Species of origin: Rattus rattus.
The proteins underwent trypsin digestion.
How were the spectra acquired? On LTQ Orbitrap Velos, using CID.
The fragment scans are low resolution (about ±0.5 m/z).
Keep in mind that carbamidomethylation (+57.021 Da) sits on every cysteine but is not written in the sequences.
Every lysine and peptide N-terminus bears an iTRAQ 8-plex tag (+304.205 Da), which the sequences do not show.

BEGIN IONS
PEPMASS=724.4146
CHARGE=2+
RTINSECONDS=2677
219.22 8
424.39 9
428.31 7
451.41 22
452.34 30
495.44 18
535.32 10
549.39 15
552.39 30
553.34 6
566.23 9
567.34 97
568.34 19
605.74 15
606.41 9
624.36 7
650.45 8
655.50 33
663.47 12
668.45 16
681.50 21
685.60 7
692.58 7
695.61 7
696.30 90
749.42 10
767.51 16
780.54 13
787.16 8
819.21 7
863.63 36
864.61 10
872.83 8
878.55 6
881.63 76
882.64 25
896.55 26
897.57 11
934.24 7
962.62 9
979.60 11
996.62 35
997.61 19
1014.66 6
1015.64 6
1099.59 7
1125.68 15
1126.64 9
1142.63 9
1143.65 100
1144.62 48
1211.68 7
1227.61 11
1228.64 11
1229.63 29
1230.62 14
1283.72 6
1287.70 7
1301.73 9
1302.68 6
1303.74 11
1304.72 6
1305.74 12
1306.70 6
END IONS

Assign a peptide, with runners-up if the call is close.
- FDTVETK [confident]

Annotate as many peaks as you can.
{"y1": 451.41, "y2": 552.39, "y3": 681.50, "y4": 780.54, "y5": 881.63, "y6": 996.62, "b1": 452.34, "b2": 567.34, "b3": 668.45, "b4": 767.51, "b5": 896.55, "b6": 997.61, "y2-NH3": 535.32, "y3-H2O": 663.47, "y5-H2O": 863.63, "b2-H2O": 549.39, "b3-H2O": 650.45, "b4-H2O": 749.42, "b5-H2O": 878.55, "a1": 424.39, "b6-H2O or y6-NH3": 979.60, "y2 M+1": 553.34, "b2 M+1": 568.34, "y5 M+1": 882.64, "b5 M+1": 897.57}

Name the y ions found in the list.
y1, y2, y3, y4, y5 and y6.